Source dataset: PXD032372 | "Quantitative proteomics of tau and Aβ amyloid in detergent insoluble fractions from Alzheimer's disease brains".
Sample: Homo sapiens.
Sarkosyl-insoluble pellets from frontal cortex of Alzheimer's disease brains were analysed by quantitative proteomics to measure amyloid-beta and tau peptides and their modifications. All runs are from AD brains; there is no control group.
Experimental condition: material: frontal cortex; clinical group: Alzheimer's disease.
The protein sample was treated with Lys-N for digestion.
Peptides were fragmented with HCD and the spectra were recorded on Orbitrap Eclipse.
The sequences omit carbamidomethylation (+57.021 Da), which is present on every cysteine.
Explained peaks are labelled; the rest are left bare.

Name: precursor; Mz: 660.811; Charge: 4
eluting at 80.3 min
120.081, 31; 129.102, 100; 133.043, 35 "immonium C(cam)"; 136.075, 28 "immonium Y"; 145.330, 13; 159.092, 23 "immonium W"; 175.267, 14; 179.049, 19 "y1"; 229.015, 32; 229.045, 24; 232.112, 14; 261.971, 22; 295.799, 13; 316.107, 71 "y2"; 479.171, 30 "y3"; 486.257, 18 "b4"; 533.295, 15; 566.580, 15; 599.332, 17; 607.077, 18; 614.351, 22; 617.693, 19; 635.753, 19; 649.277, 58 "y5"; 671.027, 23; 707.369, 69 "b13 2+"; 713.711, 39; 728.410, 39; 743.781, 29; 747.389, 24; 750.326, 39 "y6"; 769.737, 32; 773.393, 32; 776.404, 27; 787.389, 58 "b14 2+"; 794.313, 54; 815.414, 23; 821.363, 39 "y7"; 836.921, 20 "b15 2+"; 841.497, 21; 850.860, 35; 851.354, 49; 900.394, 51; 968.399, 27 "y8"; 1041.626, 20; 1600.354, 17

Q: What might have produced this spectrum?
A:
1. KLDELGSKGLWADCVM[Oxidation]ATGLYHC	firm, 99%

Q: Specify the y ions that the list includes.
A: y1, y2, y3, y5, y6, y7 and y8.

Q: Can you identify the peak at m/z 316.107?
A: m/z: 316.107 | Ion: y2 | Description: the last 2 residues (HC), charge 1+

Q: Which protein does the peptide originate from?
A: Claudin-11 (CLDN11, O75508), residues 43 to 65.